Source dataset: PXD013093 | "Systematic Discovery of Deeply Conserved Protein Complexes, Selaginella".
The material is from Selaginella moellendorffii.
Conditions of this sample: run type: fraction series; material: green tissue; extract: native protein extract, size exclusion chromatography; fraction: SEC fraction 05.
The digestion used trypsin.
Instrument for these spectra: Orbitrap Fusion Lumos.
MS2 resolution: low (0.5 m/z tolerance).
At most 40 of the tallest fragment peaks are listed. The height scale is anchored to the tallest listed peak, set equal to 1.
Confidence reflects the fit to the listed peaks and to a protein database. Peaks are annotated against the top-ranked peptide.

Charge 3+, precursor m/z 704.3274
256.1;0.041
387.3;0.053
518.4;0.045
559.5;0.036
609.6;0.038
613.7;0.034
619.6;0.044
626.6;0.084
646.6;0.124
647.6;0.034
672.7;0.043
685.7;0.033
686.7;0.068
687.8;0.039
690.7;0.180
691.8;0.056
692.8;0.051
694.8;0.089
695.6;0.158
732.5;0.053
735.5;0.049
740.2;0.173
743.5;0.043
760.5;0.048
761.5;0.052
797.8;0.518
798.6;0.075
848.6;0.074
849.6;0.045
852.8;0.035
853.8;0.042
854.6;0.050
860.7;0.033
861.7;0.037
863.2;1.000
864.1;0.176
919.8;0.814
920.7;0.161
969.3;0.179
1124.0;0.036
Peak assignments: 609.6 is y5+, 626.6 is y10++, 690.7 is y11++, 740.2 is y12++, 797.8 is y13++, 863.2 is y14++, 919.8 is y15++, 969.3 is y16++, 646.6 is y16+++, 387.3 is b4+, 518.4 is b5+, 732.5 is b7+, 860.7 is b8+
Suggested sequence: SSVLMDVKPWDDETDM(+15.99)VK (confident)
Molecular formula: C90H143N21O33S2; Precursor error: +0.2 ppm; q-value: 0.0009; Residues whose order the peaks leave open: P9-E13, T14-K18